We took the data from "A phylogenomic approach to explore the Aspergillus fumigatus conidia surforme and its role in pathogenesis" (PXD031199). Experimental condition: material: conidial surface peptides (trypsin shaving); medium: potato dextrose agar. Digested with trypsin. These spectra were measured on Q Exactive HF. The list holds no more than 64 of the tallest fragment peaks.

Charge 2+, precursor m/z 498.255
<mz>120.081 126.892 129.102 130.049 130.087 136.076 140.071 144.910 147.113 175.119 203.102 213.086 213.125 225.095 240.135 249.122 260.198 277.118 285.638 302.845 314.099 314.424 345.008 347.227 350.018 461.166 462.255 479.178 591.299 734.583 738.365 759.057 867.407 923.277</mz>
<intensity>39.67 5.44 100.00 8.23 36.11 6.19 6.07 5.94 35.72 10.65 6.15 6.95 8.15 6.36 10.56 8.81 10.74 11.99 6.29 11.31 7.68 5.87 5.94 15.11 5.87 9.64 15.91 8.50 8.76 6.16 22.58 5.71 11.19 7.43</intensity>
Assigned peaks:
F immonium: 120.081
y1-H2O: 129.102
y1-NH3: 130.087
y1: 147.113
b2-H2O: 240.135
int(EF-CO): 249.122
y2: 260.198
int(EF): 277.118
y3: 347.227
y4: 462.255
int(FEDS): 479.178
y5: 591.299
y6: 738.365
y7: 867.407
Best hit: KEFEDSIK (high)
Molecular formula: C44H70N10O16
Monoisotopic mass: 994.4971 Da
Intensity explained: 70%
Neutral mass: 994.495 Da
Residues the ladder does not order: none